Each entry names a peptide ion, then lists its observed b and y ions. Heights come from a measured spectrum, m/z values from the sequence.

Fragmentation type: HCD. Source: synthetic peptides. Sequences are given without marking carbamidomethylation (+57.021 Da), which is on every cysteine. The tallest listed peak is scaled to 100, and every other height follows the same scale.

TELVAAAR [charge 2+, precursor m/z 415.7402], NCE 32
175.119, int 21 (y1); 231.098, int 96 (b2); 244.153, int 1 (y5++); 246.156, int 5 (y2); 300.695, int 1 (y6++); 317.193, int 12 (y3); 344.182, int 14 (b3); 388.230, int 75 (y4)
443.250, int 1 (b4); 487.299, int 75 (y5); 600.383, int 100 (y6); 729.425, int 7 (y7)

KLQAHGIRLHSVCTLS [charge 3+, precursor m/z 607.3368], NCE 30
106.050, int 22 (y1); 110.071, int 8 (immonium H); 219.134, int 19 (y2); 242.186, int 4 (b2); 320.182, int 3 (y3); 370.245, int 4 (b3); 441.282, int 3 (b4); 480.212, int 5 (y4)
577.849, int 20 (b10++); 578.341, int 15 (b5); 621.365, int 37 (b11++); 670.899, int 74 (b12++); 750.914, int 61 (b13++); 789.912, int 4 (y14++); 801.438, int 100 (b14++); 846.454, int 11 (y15++)
857.980, int 17 (b15++)

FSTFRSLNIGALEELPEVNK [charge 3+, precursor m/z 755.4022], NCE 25
147.113, int 8 (y1); 235.108, int 18 (b2); 261.156, int 15 (y2); 293.663, int 8 (y5++); 360.224, int 6 (y3); 562.298, int 8 (b10++); 586.320, int 100 (y5); 597.817, int 38 (b11++)
654.359, int 22 (b12++); 699.404, int 33 (y6); 718.880, int 23 (b13++); 783.402, int 21 (b14++); 828.446, int 43 (y7); 839.441, int 16 (b7); 953.484, int 15 (b8); 957.489, int 53 (y8)
1015.549, int 43 (y18++); 1066.568, int 17 (b9); 1070.573, int 20 (y9); 1123.589, int 9 (b10); 1194.627, int 47 (b11); 1198.631, int 16 (y11); 1307.711, int 8 (b12)

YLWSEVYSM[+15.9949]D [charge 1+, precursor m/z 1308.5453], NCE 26
277.155, int 28 (b2); 281.080, int 37 (y2); 368.112, int 63 (y3); 463.234, int 37 (b3); 531.176, int 72 (y4); 550.266, int 24 (b4); 630.244, int 48 (y5); 679.309, int 71 (b5)
778.377, int 100 (b6); 941.440, int 49 (b7); 1028.472, int 29 (b8); 1032.398, int 33 (y8)

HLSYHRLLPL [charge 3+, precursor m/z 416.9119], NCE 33
132.102, int 24 (y1); 229.155, int 74 (y2); 251.150, int 61 (b2); 338.182, int 7 (b3); 397.706, int 100 (b6++); 454.248, int 69 (b7++); 501.246, int 3 (b4); 510.791, int 40 (b8++)
611.424, int 5 (y5); 638.305, int 2 (b5); 748.483, int 2 (y6); 794.406, int 3 (b6); 907.490, int 3 (b7)

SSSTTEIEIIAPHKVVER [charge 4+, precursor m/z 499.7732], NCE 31
175.071, int 13 (b2); 175.119, int 32 (y1); 304.162, int 4 (y2); 384.230, int 43 (y6++); 403.230, int 11 (y3); 432.756, int 100 (y7++); 468.275, int 68 (y8++); 502.298, int 18 (y4)
524.817, int 79 (y9++); 581.359, int 76 (y10++); 593.241, int 11 (b6); 630.393, int 20 (y5); 645.880, int 76 (y11++); 683.846, int 5 (b13++); 702.422, int 20 (y12++); 766.943, int 7 (y13++)
767.452, int 17 (y6); 817.467, int 10 (y14++); 835.368, int 6 (b8); 864.505, int 52 (y7); 935.542, int 24 (y8); 1048.626, int 5 (y9)

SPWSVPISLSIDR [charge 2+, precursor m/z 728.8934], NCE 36
175.119, int 16 (y1); 185.092, int 9 (b2); 290.146, int 1 (y2); 371.171, int 11 (b3); 403.230, int 1 (y3); 450.761, int 1 (y8++); 458.203, int 8 (b4); 490.262, int 2 (y4)
557.272, int 1 (b5); 603.346, int 2 (y5); 690.378, int 6 (y6); 803.462, int 3 (y7); 900.515, int 100 (y8); 999.583, int 8 (y9); 1086.615, int 19 (y10); 1272.695, int 7 (y11)

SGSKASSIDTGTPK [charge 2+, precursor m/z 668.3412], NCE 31
145.061, int 5 (b2); 147.113, int 9 (y1); 232.093, int 4 (b3); 244.166, int 100 (y2); 345.213, int 6 (y3); 360.188, int 15 (b4); 402.235, int 5 (y4); 417.204, int 1 (b9++)
431.225, int 33 (b5); 467.727, int 1 (b10++); 496.238, int 1 (b11++); 503.282, int 34 (y5); 518.257, int 12 (b6); 546.762, int 2 (b12++); 552.798, int 19 (y11++); 596.314, int 13 (y12++)
605.289, int 5 (b7); 618.309, int 13 (y6); 624.825, int 5 (y13++); 718.373, int 6 (b8); 731.393, int 7 (y7); 818.425, int 20 (y8); 833.400, int 21 (b9); 905.457, int 66 (y9)
934.448, int 3 (b10); 976.495, int 72 (y10); 991.469, int 4 (b11); 1092.517, int 23 (b12); 1104.589, int 4 (y11); 1189.570, int 1 (b13); 1191.622, int 2 (y12)